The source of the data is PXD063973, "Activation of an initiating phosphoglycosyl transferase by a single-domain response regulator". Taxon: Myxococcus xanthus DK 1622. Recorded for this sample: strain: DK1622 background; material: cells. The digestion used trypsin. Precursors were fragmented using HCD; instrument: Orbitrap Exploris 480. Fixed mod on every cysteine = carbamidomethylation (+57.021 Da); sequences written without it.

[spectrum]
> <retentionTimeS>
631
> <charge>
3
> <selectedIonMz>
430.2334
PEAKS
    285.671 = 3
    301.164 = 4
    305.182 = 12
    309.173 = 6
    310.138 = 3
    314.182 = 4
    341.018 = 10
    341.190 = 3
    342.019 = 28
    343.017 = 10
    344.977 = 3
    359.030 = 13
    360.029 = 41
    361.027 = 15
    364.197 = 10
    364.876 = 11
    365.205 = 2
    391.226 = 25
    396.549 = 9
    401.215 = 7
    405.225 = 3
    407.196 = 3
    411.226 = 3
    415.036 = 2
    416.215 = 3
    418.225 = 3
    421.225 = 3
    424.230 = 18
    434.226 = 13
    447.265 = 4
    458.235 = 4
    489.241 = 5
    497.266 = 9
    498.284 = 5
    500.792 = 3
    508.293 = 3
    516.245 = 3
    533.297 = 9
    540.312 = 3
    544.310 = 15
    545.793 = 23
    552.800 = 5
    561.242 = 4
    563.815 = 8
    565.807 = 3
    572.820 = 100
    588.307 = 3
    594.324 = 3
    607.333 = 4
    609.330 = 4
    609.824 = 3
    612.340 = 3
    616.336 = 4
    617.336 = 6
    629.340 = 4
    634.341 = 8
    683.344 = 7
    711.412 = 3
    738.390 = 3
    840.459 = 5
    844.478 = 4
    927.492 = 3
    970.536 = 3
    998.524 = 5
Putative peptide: GSGSRPLTVESAK
Est. probability: 0.99
Modified residues: none; Elemental formula: C53H93N17O20; Calculated mass: 1287.6783 Da; Matched intensity: 39%; Bonds covered: 9 of 12; Protein: Cell division protein FtsZ (ftsZ, Q1D0T7)
Ions assigned: internal GSR 301.164, y3 305.182, internal SRP 341.190, y12+++ 411.226, y4-H2O 416.215, p-H2O+++ 424.230, y4 434.226, y9++ 500.792, y5 533.297, y10++ 544.310, y11-H2O++ 563.815, y11++ 572.820, y12-H2O++ 607.333, y12++ 616.336, y6 634.341, b8-H2O 738.390, y8 844.478